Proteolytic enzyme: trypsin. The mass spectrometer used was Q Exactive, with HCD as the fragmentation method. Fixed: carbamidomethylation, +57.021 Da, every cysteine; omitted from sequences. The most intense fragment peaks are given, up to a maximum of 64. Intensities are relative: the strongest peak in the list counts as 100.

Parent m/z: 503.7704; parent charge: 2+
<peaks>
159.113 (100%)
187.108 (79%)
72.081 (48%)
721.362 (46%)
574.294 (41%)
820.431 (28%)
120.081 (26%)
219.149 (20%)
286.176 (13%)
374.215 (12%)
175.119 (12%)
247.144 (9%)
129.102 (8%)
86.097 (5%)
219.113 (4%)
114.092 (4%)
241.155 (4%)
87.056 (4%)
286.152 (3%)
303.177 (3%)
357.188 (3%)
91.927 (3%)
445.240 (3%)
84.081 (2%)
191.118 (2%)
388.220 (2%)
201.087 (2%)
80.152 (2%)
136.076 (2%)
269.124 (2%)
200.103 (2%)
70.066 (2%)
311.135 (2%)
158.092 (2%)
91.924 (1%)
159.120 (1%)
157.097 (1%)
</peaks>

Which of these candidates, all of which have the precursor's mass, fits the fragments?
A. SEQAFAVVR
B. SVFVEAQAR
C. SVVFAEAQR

Best fit: C
Matched b and y ions stand at 1 for A, 5 for B and 8 for C.

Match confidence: 99%
Peak identities: 159.113: a2+; 187.108: b2+; 72.081: immonium V; 721.362: y6+; 574.294: y5+; 820.431: y7+; 120.081: immonium F; 219.149: internal VF-CO; 286.176: b3+; 374.215: y3+; 175.119: y1+; 247.144: internal VF; 219.113: internal FA; 286.152: y2-NH3+; 303.177: y2+; 357.188: y3-NH3+; 191.118: internal FA-CO; 201.087: internal AE; 200.103: internal AQ; 158.092: y1-NH3+